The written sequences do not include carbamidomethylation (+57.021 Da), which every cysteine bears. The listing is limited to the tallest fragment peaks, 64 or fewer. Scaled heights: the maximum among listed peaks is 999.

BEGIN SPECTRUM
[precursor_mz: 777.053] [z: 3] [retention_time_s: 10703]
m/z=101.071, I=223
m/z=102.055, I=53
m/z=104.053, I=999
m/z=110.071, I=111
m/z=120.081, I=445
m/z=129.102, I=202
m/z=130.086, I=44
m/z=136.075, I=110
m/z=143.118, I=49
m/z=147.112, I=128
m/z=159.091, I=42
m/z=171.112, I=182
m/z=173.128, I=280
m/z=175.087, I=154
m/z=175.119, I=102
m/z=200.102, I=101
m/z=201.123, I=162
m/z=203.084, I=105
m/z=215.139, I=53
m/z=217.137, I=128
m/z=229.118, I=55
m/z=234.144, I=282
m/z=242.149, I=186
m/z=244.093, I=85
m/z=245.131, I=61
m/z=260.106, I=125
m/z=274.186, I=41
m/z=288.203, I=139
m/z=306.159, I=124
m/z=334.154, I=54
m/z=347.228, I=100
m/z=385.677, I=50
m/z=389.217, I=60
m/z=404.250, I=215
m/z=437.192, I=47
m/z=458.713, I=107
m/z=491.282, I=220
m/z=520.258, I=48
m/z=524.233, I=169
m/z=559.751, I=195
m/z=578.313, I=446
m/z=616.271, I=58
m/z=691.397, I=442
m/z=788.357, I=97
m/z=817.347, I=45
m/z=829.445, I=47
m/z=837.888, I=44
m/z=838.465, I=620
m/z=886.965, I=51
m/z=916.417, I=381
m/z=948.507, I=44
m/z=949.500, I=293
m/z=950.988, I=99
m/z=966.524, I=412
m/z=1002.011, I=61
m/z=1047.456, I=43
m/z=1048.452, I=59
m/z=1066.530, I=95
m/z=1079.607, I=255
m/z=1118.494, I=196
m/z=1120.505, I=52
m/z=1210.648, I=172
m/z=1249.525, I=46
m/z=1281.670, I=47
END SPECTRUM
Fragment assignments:
m/z 101.071: immonium Q
m/z 104.053: immonium M
m/z 120.081: immonium F
m/z 129.102: y1-H2O
m/z 130.086: y1-NH3
m/z 143.118: a2
m/z 147.112: y1
m/z 171.112: b2
m/z 173.128: internal IS-CO
m/z 200.102: internal AQ
m/z 201.123: internal IS
m/z 203.084: internal AM
m/z 217.137: internal ML-CO
m/z 234.144: y2
m/z 242.149: internal LQ
m/z 244.093: internal QD
m/z 245.131: internal ML
m/z 260.106: internal MQ
m/z 347.228: y3
m/z 389.217: internal LQF
m/z 404.250: y4
m/z 491.282: y5
m/z 520.258: internal MLQF
m/z 578.313: y6
m/z 616.271: b6
m/z 691.397: y7
m/z 788.357: b8
m/z 838.465: y8
m/z 916.417: b9
m/z 948.507: y9-H2O
m/z 949.500: y9-NH3
m/z 966.524: y9
m/z 1047.456: b10
m/z 1048.452: b10 isotope
m/z 1079.607: y10
m/z 1118.494: b11
m/z 1210.648: y11
m/z 1249.525: b12
Interpretation: VAMQDATAQMAMLQFISSGLSK with an M+1 precursor, fairly high
Calculated mass: 2327.1324 Da
Intensity explained: 79%
Order taken from the database: V1-A2, M3-A6, T7-A8

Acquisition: In terms of species, the sample is from Homo sapiens. Recorded for this sample: method: strong cation exchange fractionation; extract: strong cation exchange peptide fraction; fraction: SCX fraction 4. The digestion used trypsin. Fragmentation: HCD.